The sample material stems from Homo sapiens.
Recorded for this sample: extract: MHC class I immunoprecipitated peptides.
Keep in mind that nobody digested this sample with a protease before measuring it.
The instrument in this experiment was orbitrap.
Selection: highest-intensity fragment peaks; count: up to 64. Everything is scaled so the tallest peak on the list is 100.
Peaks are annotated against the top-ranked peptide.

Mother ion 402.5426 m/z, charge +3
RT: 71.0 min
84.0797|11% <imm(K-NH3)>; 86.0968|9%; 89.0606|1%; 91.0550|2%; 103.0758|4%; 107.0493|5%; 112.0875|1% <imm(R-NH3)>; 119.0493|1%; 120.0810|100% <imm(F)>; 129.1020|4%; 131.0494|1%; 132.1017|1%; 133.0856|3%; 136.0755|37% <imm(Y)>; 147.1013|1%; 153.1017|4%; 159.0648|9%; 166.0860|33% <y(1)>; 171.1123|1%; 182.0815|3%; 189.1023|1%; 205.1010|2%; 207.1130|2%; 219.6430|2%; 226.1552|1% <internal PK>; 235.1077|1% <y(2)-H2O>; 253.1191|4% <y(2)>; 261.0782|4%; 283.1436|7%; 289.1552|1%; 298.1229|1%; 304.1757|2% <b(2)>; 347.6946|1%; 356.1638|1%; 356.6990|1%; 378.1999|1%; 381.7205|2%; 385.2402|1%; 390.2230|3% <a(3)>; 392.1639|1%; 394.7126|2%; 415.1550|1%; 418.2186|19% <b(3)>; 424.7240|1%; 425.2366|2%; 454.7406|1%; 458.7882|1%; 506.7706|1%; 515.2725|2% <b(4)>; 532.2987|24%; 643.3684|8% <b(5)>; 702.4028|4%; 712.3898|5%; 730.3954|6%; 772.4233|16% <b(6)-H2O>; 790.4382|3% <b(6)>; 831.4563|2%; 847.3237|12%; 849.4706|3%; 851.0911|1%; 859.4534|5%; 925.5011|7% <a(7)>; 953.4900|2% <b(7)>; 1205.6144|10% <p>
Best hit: RFNPKFYSF (very high, 99%)
Modified residues: none; Chemical formula: C60H80N14O13; Theoretical neutral mass: 1204.6029 Da; Precursor error: +2.5 ppm; Source protein: Protein phosphatase 1E (PPM1E, Q8WY54); Taxon: Homo sapiens; Observed mass: 1204.606 Da